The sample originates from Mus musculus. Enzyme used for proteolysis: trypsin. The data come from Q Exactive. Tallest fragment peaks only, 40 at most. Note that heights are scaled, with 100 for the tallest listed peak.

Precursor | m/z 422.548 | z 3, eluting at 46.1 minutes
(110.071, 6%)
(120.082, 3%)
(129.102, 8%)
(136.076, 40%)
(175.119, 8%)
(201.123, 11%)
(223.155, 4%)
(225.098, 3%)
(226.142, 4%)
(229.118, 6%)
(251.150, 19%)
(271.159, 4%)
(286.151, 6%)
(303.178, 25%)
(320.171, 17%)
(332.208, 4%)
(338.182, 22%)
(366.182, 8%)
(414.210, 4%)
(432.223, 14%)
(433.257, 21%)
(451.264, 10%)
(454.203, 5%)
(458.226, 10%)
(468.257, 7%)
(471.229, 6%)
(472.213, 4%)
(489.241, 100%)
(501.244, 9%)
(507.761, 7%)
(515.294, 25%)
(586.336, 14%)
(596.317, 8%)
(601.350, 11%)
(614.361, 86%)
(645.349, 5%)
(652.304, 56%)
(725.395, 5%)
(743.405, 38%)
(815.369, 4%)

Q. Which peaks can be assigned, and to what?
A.
489.241 y4
652.304 y5
136.076 Y immonium
303.178 y2
338.182 b3
433.257 b4-H2O
251.150 b2
320.171 b3-H2O
432.223 y3
201.123 int(SI)
451.264 b4
501.244 int(HSIY)
596.317 b5-H2O
175.119 y1
110.071 H immonium
471.229 y4-H2O
286.151 y2-NH3
414.210 y3-H2O
815.369 y6
472.213 y4-NH3
223.155 a2
225.098 int(HS)

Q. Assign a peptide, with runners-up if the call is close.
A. {"IHSIYYGEQR": "almost certain, 99%"}

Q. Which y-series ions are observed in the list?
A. y1, y2, y3, y4, y5 and y6.

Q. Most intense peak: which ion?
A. m/z 489.241 is y4: the last 4 residues (GEQR), charge 1+.

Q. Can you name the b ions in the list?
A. b2, b3 and b4.

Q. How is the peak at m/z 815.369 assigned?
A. The ion at m/z 815.369 is y6, corresponding to the last 6 residues (YYGEQR), charge 1+.